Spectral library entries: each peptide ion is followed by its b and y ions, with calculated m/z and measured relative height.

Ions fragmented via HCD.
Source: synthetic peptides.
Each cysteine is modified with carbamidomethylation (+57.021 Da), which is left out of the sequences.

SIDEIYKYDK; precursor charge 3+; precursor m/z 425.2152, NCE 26
147.113 | 303 y1+
201.123 | 130 b2+
262.140 | 23 y2+
277.153 | 16 y4++
415.226 | 65 y6++
425.203 | 66 y3+
479.748 | 71 y7++
537.261 | 999 y8++
553.298 | 75 y4+
593.803 | 117 y9++
716.361 | 311 y5+
829.445 | 184 y6+

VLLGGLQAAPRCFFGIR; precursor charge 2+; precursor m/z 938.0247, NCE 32
175.119 | 999 y1+
213.160 | 465 b2+
288.203 | 65 y2+
326.244 | 80 b3+
345.224 | 97 y3+
440.287 | 199 b5+
526.777 | 102 y8++
562.295 | 84 y9++
597.814 | 73 y10++
661.843 | 103 y11++
752.466 | 122 b8+
775.406 | 235 y14++
799.392 | 178 y6+
823.504 | 56 b9+
831.948 | 205 y15++
850.969 | 65 b16++
888.491 | 127 y16++
1052.546 | 98 y8+
1076.657 | 82 b11+
1383.757 | 70 b13+
1700.931 | 240 b16+

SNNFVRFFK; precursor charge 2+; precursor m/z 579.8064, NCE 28
147.113 | 999 y1+
202.082 | 962 b2+
294.181 | 227 y2+
316.125 | 347 b3+
359.685 | 133 b6++
433.219 | 88 b7++
441.250 | 149 y3+
463.194 | 219 b4+
479.269 | 637 y7++
536.290 | 699 y8++
597.351 | 518 y4+
696.419 | 814 y5+
718.363 | 380 b6+
843.488 | 872 y6+
865.432 | 423 b7+
957.531 | 920 y7+
1012.500 | 650 b8+

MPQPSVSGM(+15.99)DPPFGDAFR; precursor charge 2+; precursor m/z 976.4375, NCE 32
175.119 | 46 y1+
229.101 | 47 b2+
322.187 | 14 y2+
357.159 | 203 b3+
393.224 | 123 y3+
508.251 | 18 y4+
541.244 | 21 b5+
565.273 | 54 y5+
640.312 | 34 b6+
712.341 | 13 y6+
727.344 | 13 b7+
784.366 | 6 b8+
798.362 | 120 y15++
809.394 | 50 y7+
862.391 | 8 y16++
906.447 | 999 y8+
910.917 | 20 y17++
931.401 | 8 b9+
1021.474 | 33 y9+
1046.428 | 58 b10+
1168.509 | 12 y10+
1225.531 | 38 y11+
1312.563 | 81 y12+
1411.631 | 11 y13+
1498.663 | 18 y14+
1595.716 | 93 y15+
1723.774 | 6 y16+

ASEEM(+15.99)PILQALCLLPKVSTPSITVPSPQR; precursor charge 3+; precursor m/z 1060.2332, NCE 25
159.076 | 85 b2+
175.119 | 112 y1+
288.119 | 52 b3+
417.162 | 318 b4+
541.304 | 73 y10++
564.197 | 525 b5+
584.315 | 317 y5+
683.383 | 72 y6+
774.334 | 181 b7+
784.431 | 151 y7+
797.452 | 478 y15++
853.994 | 145 y16++
887.418 | 132 b8+
955.510 | 62 b17++
984.547 | 53 y9+
990.551 | 150 y18++
1047.093 | 98 y19++
1049.550 | 66 b19++
1081.600 | 533 y10+
1082.612 | 536 y20++
1086.514 | 49 b10+
1146.641 | 322 y21++
1182.648 | 121 y11+
1203.183 | 299 y22++
1269.680 | 261 y12+
1308.251 | 999 y24++
1368.748 | 147 y13+
1446.290 | 53 y26++
1593.896 | 391 y15+

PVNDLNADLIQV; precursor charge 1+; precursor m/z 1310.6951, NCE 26
311.171 | 57 b3+
426.198 | 132 b4+
539.282 | 175 b5+
653.325 | 172 b6+
724.362 | 265 b7+
772.420 | 65 y7+
839.389 | 609 b8+
952.473 | 743 b9+
1065.557 | 999 b10+
1193.616 | 404 b11+

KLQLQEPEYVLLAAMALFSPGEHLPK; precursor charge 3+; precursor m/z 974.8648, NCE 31
147.113 | 177 y1+
244.166 | 488 y2+
357.250 | 105 y3+
483.329 | 133 b4+
494.309 | 160 y4+
565.298 | 261 b9++
598.327 | 175 y11++
611.388 | 105 b5+
614.832 | 650 b10++
671.374 | 735 b11++
727.916 | 542 b12++
740.430 | 230 b6+
763.435 | 940 b13++
777.425 | 646 y7+
798.953 | 698 b14++
864.457 | 686 y8+
864.474 | 686 b15++
966.525 | 675 b8+
1011.526 | 999 y9+
1124.610 | 518 y10+
1129.589 | 243 b9+
1195.647 | 534 y11+
1228.657 | 365 b10+
1326.688 | 370 y12+
1340.214 | 215 b24++
1341.741 | 335 b11+
1397.725 | 177 y13+
1397.746 | 177 y25++
1468.762 | 260 y14+

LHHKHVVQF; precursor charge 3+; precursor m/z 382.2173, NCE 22
166.086 | 853 y1+
251.150 | 249 b2+
327.185 | 77 b5++
376.719 | 195 b6++
426.254 | 510 b7++
490.283 | 999 b8++
516.280 | 118 y8++

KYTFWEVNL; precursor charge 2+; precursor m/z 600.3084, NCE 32
132.102 | 384 y1+
246.145 | 612 y2+
292.166 | 122 b2+
345.213 | 45 y3+
363.684 | 56 b5++
393.213 | 189 b3+
428.205 | 31 b6++
474.256 | 29 y4+
540.282 | 292 b4+
726.361 | 479 b5+
807.404 | 16 y6+
855.404 | 999 b6+
908.451 | 55 y7+
954.472 | 436 b7+
1068.515 | 150 b8+

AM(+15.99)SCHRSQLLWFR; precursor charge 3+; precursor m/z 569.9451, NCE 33
175.119 | 251 y1+
219.080 | 41 b2+
380.155 | 33 b6++
508.267 | 133 y3+
544.242 | 36 b9++
553.317 | 117 y8++
600.784 | 24 b10++
621.351 | 183 y4+
621.846 | 299 y9++
701.862 | 297 y10++
734.435 | 76 y5+
745.378 | 999 y11++
818.895 | 26 y12++
949.525 | 27 y7+

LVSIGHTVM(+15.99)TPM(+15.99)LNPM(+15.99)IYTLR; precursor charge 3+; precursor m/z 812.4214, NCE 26
175.119 | 15 y1+
213.160 | 56 b2+
300.192 | 12 b3+
389.251 | 36 y3+
455.247 | 253 y7++
477.758 | 12 b9++
512.268 | 18 y8++
528.281 | 17 b10++
552.314 | 55 y4+
576.808 | 16 b11++
650.325 | 102 b12++
665.398 | 41 y5+
690.854 | 157 y11++
741.378 | 56 y12++
763.889 | 58 b14++
807.472 | 15 b8+
812.415 | 999 b15++
909.486 | 374 y7+
954.508 | 65 b9+
1023.529 | 121 y8+
1055.555 | 146 b10+
1112.052 | 79 y19++
1136.613 | 50 y9+
1299.644 | 23 b12+
1526.771 | 57 b14+